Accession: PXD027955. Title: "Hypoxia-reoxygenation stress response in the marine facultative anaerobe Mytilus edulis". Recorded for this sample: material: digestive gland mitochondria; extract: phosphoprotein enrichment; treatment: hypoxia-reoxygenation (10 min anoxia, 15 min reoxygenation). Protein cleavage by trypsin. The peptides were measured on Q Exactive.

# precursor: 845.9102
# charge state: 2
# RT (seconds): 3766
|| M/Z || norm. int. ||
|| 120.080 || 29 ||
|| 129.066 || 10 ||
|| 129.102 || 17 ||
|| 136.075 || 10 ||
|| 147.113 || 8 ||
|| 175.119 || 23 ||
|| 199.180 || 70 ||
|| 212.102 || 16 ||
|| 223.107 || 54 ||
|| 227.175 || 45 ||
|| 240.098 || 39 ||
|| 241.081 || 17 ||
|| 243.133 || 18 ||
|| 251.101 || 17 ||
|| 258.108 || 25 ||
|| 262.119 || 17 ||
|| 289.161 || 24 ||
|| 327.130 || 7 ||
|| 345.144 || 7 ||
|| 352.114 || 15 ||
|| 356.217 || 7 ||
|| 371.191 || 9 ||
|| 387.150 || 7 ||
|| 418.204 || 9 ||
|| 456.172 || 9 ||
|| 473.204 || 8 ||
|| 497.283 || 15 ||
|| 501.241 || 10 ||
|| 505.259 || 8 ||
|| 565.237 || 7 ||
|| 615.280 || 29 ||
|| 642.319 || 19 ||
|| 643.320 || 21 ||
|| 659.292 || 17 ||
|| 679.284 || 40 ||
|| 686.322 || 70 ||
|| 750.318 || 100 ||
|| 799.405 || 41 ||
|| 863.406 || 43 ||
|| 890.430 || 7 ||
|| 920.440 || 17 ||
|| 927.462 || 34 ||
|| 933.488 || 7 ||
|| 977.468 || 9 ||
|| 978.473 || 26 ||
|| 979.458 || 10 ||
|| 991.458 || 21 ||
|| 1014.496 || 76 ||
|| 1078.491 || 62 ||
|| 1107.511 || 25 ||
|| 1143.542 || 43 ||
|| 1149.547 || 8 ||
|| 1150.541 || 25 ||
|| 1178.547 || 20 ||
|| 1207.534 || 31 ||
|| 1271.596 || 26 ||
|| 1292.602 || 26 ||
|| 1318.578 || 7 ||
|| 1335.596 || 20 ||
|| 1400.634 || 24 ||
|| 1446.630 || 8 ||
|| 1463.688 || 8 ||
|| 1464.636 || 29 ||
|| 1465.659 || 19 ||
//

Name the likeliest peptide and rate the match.
1. ILEQESQIANM(ox)ENR, near certain

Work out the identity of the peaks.
175.119: y1
199.180: a2
227.175: b2
289.161: y2
356.217: b3
371.191: internal-LEQ
387.150: internal-EQE
418.204: y3
501.241: y4-CH4SO
565.237: y4
615.280: y5-CH4SO
659.292: y11-H2O^2
679.284: y5
686.322: y6-CH4SO
750.318: y6
799.405: y7-CH4SO
863.406: y7
927.462: y8-CH4SO
991.458: y8
1014.496: y9-CH4SO
1078.491: y9
1143.542: y10-CH4SO
1207.534: y10
1271.596: y11-CH4SO
1318.578: y11-NH3
1335.596: y11
1400.634: y12-CH4SO
1446.630: y12-H2O
1464.636: y12
Likely interfering peptide: SYFNAESTFHGETAK (2+), giving y1 147.113, b2 251.101, y5 505.259, y6 642.319, y8 890.430, y9 977.468